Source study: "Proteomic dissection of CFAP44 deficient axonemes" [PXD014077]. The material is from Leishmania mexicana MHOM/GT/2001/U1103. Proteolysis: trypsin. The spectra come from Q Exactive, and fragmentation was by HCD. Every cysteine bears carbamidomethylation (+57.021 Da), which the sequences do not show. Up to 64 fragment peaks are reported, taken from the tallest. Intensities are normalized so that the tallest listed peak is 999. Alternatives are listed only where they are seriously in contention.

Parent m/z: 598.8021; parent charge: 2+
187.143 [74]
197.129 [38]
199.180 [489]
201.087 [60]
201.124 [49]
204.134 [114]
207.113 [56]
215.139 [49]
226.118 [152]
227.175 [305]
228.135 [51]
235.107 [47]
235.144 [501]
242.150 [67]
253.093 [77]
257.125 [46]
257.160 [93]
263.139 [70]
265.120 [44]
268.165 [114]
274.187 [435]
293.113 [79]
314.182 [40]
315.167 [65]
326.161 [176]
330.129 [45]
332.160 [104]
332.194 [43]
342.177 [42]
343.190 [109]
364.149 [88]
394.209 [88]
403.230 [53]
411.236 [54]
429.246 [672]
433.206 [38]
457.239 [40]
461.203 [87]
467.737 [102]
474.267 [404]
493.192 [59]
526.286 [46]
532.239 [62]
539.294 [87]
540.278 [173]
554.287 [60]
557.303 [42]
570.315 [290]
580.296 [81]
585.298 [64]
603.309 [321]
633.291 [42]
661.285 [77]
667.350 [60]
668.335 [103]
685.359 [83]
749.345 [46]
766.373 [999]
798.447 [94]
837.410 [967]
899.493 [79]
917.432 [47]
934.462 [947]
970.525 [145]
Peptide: VYPAYEAEVR
Certainty: almost certain
Modifications: none
Molecular formula: C55H81N13O17
Precursor mass error: +1.9 ppm
Intensity explained: 58%
Backbone bonds with an ion: 7 of 9
Measured neutral mass: 1195.590 Da
Assigned peaks:
y6 766.373
y7 837.410
y8 934.462
a2 235.144
y2 274.187
y4 474.267
y5 603.309
YPA internal 332.160
y8++ 467.737
y2-NH3 257.160
AYE internal 364.149
PAYE internal 461.203
YE internal 293.113
PAYEAE internal 661.285
b2 263.139
y5-H2O 585.298
PAYEA internal 532.239
EA internal 201.087
YEAE internal 493.192
AY-CO internal 207.113
y3 403.230
y8-NH3 917.432
AY internal 235.107
y6-NH3 749.345
EAE internal 330.129
YE-CO internal 265.120
a3 332.194
b3-H2O 342.177
y4-NH3 457.239